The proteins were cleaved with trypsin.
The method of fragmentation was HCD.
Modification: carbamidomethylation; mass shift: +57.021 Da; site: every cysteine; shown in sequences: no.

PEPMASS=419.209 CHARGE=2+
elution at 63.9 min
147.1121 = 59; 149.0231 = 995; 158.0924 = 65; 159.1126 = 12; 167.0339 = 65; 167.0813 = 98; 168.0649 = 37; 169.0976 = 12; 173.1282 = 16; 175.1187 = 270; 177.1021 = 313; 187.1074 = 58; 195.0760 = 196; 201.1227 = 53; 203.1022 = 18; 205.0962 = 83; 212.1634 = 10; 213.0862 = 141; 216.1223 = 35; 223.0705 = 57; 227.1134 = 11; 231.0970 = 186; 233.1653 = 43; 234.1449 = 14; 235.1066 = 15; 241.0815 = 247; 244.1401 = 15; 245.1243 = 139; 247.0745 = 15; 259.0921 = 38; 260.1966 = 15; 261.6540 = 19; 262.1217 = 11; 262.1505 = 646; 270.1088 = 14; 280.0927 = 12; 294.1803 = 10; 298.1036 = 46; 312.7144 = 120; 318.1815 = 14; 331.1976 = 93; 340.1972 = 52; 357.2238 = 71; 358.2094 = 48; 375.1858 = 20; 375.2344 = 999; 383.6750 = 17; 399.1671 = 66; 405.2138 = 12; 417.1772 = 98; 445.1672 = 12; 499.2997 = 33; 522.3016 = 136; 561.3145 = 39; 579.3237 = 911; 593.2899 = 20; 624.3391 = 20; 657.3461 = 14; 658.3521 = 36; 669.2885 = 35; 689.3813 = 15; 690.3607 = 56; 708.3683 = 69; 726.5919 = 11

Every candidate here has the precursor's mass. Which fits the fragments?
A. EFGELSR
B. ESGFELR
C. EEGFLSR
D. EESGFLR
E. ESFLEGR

C. Matched b and y fragment ions: 4 for A, 2 for B, 8 for C, 4 for D and 2 for E.

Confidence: very strong, 99%
Labelled peaks: y1-NH3 at 158.0924 | int LS-CO at 173.1282 | y1 at 175.1187 | int GF-CO at 177.1021 | int LS at 201.1227 | int GF at 205.0962 | a2 at 231.0970 | b2-H2O at 241.0815 | y2-H2O at 244.1401 | y2-NH3 at 245.1243 | b2 at 259.0921 | y4 2+ at 261.6540 | y2 at 262.1505 | b3-H2O at 298.1036 | int GFL at 318.1815 | y3-H2O at 357.2238 | y3-NH3 at 358.2094 | y3 at 375.2344 | int GFLS at 405.2138 | b4-H2O at 445.1672 | y4 at 522.3016 | y5-H2O at 561.3145 | y5 at 579.3237 | y6-H2O at 690.3607 | y6 at 708.3683